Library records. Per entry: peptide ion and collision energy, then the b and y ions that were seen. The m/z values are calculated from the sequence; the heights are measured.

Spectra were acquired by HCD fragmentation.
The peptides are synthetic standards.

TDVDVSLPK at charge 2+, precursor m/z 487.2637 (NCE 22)
147.113 2 y_1
217.082 76 b_2
244.166 23 y_2
316.150 15 b_3
357.250 4 y_3
379.226 9 y_7++
431.177 8 b_4
436.740 1 y_8++
444.282 15 y_4
530.246 5 b_5
543.350 16 y_5
617.278 2 b_6
658.377 65 y_6
730.362 3 b_7
757.445 100 y_7
872.472 16 y_8

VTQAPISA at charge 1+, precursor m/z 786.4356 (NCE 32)
177.087 8 y_2
201.123 8 b_2
290.171 7 y_3
329.182 27 b_3
387.224 100 y_4
400.219 34 b_4
458.261 20 y_5
497.272 13 b_5

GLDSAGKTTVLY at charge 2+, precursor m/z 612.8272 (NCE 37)
171.113 40 b_2
182.081 100 y_1
286.140 15 b_3
295.165 37 y_2
373.172 7 b_4
416.214 4 b_9++
444.209 11 b_5
501.230 9 b_6
629.325 16 b_7
730.373 12 b_8
781.445 3 y_7
831.421 24 b_9
930.489 22 b_10

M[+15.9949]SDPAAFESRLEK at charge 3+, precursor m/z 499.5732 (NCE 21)
147.113 4 y_1
235.075 18 b_2
276.155 1 y_2
316.690 5 y_5++
350.102 11 b_3
381.211 4 y_6++
454.745 20 y_7++
490.264 21 y_8++
518.192 2 b_5
525.783 24 y_9++
574.309 100 y_10++
589.229 4 b_6
631.822 51 y_11++
675.338 44 y_12++
736.297 1 b_7
761.415 2 y_6
908.484 1 y_7
979.521 1 y_8